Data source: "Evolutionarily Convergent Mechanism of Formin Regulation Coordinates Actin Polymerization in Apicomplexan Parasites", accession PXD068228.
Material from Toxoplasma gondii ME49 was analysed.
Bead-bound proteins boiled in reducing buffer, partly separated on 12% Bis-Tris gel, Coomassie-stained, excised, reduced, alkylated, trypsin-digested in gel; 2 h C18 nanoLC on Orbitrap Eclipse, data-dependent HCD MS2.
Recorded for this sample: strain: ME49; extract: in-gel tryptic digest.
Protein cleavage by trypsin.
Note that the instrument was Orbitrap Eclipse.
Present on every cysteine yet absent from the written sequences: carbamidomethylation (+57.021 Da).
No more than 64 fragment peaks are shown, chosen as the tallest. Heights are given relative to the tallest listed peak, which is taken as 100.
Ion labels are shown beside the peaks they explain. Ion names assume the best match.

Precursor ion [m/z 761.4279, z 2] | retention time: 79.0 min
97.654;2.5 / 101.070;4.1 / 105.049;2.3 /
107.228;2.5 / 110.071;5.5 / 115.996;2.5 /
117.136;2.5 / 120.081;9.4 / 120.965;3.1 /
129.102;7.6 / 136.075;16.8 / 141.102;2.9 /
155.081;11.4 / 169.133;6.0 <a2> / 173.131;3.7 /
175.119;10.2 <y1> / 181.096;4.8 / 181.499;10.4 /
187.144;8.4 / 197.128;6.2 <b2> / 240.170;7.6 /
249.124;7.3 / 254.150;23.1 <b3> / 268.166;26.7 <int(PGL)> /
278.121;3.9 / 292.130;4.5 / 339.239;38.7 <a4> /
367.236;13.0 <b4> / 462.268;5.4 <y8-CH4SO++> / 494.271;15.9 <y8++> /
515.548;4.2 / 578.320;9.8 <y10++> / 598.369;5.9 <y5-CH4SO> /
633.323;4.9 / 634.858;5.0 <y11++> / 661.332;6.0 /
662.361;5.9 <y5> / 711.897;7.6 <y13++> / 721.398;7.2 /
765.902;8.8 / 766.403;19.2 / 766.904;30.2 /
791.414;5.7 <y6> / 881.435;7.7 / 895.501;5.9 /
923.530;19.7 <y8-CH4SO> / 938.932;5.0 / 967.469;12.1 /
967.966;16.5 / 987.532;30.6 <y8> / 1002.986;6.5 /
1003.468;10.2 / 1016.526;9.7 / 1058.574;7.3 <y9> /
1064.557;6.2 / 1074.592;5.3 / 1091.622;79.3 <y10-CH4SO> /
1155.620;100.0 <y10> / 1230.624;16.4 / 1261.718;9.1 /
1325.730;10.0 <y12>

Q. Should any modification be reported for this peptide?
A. Yes, modified as follows: oxidation on M11.

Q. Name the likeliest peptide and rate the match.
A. VPGLPAPVENM[Oxidation]ILR
Confidence: 99%
Alternative assignments: none

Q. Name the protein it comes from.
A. Pre-mRNA processing splicing factor PRP8 (PRP8, A0A125YYU2), residues 930 to 943.